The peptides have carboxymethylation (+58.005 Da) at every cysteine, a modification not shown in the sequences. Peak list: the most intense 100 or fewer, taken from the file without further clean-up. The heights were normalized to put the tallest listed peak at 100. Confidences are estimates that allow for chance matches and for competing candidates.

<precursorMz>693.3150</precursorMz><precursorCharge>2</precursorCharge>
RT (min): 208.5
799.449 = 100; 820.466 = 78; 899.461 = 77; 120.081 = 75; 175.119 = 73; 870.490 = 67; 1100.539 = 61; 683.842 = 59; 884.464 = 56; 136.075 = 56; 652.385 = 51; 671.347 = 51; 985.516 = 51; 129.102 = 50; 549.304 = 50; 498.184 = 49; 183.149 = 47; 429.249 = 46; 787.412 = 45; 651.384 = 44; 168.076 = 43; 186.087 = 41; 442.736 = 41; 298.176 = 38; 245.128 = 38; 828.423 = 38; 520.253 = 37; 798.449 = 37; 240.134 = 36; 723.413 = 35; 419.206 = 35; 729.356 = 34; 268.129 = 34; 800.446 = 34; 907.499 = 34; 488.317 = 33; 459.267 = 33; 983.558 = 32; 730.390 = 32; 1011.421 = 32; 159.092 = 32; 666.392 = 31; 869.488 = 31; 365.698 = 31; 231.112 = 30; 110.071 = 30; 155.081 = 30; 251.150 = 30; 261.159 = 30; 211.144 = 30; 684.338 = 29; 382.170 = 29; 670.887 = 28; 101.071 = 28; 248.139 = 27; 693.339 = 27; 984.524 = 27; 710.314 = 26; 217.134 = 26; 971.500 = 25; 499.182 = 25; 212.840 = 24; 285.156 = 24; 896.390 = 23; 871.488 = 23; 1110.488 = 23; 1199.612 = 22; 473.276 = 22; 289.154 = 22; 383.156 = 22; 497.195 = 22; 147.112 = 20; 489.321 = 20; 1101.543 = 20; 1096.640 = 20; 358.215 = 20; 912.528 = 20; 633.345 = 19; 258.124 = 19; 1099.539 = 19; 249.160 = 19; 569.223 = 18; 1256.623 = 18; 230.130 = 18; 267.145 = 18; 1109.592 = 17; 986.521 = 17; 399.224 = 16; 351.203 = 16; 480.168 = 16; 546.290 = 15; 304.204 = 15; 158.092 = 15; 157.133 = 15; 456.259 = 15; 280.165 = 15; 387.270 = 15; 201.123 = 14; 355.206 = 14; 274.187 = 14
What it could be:
1. QFVDWCPTGFK [90%]
Formula: C65H88N14O18S
Calculated monoisotopic mass: 1384.6122 Da
Precursor mass error: +2.4 ppm
Explained intensity: 13%
Bonds covered: 7 of 10
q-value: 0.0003
Cleavage: one end was not made by the enzyme
Stretches of unproven order: Q1-F2, P7-T8, G9-F10
What each peak is:
- y1, 147.112
- y3, 351.203
- y5, 549.304
- y6, 710.314
- y7, 896.390
- y8, 1011.421
- y9, 1110.488
- y1-H2O, 129.102
- b2-H2O, 258.124
- a1, 101.071
- a2, 248.139
- F immonium, 120.081
- W immonium, 159.092

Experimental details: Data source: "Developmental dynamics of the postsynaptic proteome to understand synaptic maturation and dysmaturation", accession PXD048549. Species in the dataset: Callithrix jacchus and Mus musculus. Sample details: health: normal; time: adult; extract: postsynaptic density fraction. Cleavage enzyme: trypsin. MS/MS on Q Exactive HF-X, fragmentation by HCD.